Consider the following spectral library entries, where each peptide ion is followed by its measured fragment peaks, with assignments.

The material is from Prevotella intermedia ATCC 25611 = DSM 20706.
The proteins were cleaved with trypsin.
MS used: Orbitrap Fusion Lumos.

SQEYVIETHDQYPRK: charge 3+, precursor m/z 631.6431
105.065 / 32;
129.102 / 20 [y1-H2O];
136.075 / 22 [immonium Y];
147.113 / 19 [y1];
181.061 / 18;
199.071 / 14 [b2-NH3];
216.098 / 63 [b2];
234.145 / 10;
235.144 / 10 [YV-CO internal];
263.139 / 9 [YV internal];
265.118 / 9 [EY-CO internal];
293.113 / 25 [EY internal];
328.114 / 9 [b3-NH3];
345.141 / 19 [b3];
392.182 / 13 [EYV internal];
400.267 / 15 [y3];
472.241 / 13 [y7 2+];
522.766 / 22 [y8 2+];
563.330 / 11 [y4];
578.282 / 10 [y9-H2O 2+];
587.286 / 16 [y9 2+];
599.318 / 38;
599.843 / 100;
641.362 / 8;
643.829 / 51 [y10 2+];
691.390 / 29 [y5];
693.363 / 28 [y11 2+];
774.894 / 26 [y12 2+];
775.396 / 30 [y12 2+ iso1];
794.387 / 10;
806.417 / 23 [y6];
830.411 / 12 [y13-H2O 2+];
839.417 / 29 [y13 2+];
894.932 / 8 [y14-NH3 2+];
939.488 / 13;
943.475 / 22 [y7];
1003.488 / 15;
1044.522 / 28 [y8];
1173.564 / 28 [y9];
1286.649 / 20 [y10]
Probability: 0.99

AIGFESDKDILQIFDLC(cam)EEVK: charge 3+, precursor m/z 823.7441
110.071 / 17;
120.080 / 68 [immonium F];
129.102 / 25 [y1-H2O];
130.086 / 20 [y1-NH3];
136.075 / 57;
147.112 / 16 [y1];
157.133 / 52 [a2];
159.091 / 16;
175.118 / 34;
178.246 / 20;
185.128 / 25 [b2];
197.128 / 16;
215.139 / 48;
229.119 / 20;
242.149 / 31 [b3];
243.134 / 46;
247.108 / 24;
360.192 / 32;
664.295 / 16 [y5];
750.432 / 24;
777.381 / 32 [y6];
814.439 / 17;
833.975 / 44;
892.407 / 52 [y7];
910.450 / 18;
926.515 / 100;
962.012 / 18;
963.441 / 26 [b9];
982.529 / 21;
991.037 / 97;
1020.821 / 17;
1036.558 / 18;
1039.479 / 53 [y8];
1047.582 / 55;
1076.524 / 45 [b10];
1104.111 / 18;
1152.563 / 21 [y9];
1189.614 / 18 [b11];
1198.594 / 22;
1233.642 / 19
Probability: 0.99

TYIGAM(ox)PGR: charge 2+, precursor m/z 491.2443
84.044 / 4;
84.080 / 16;
86.096 / 56 [immonium L/I];
101.071 / 7;
102.054 / 8;
110.071 / 9;
115.086 / 5;
120.080 / 12;
129.102 / 26;
130.086 / 8;
136.075 / 25 [immonium Y];
147.112 / 15;
155.081 / 12 [PG internal];
173.092 / 10;
175.118 / 12 [y1];
183.076 / 7;
192.102 / 4;
201.087 / 6;
237.123 / 100 [a2];
240.134 / 5;
249.159 / 5;
258.144 / 5;
265.118 / 27 [b2];
276.155 / 6;
312.166 / 4 [y3-NH3];
329.193 / 10 [y3];
359.189 / 4 [y7 2+];
433.697 / 5;
439.218 / 6;
540.289 / 36 [y6-CH4SO];
553.263 / 14;
604.287 / 39 [y6];
651.263 / 6;
653.374 / 37 [y7-CH4SO];
668.289 / 31;
717.371 / 29 [y7];
739.362 / 4;
749.391 / 7;
769.333 / 5;
781.372 / 11
Probability: 0.99

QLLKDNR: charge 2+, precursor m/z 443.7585
84.044 / 13 [immonium Q-NH3];
84.080 / 29 [immonium K-NH3];
86.096 / 72 [immonium L/I];
101.071 / 7 [a1];
102.054 / 11;
110.071 / 11;
112.087 / 7 [immonium R-NH3];
129.065 / 22;
129.102 / 100;
130.086 / 12;
136.075 / 7;
143.117 / 11;
147.076 / 8;
147.112 / 21;
157.133 / 11;
175.118 / 24 [y1];
178.241 / 8;
196.144 / 35;
197.128 / 27;
214.155 / 27 [a2];
224.139 / 20 [b2-H2O];
240.098 / 11;
242.150 / 10 [b2];
242.186 / 7 [LK internal];
258.132 / 7 [y4-NH3 2+];
272.135 / 12 [y2-NH3];
289.162 / 95 [y2];
303.213 / 14;
341.145 / 9;
404.189 / 40 [y3];
416.298 / 18;
426.748 / 7;
434.754 / 21 [parent-H2O 2+];
435.252 / 29;
502.335 / 9;
529.382 / 13;
532.284 / 35 [y4];
581.333 / 8 [b5-NH3];
630.430 / 37;
645.368 / 33 [y5]
Probability: 0.99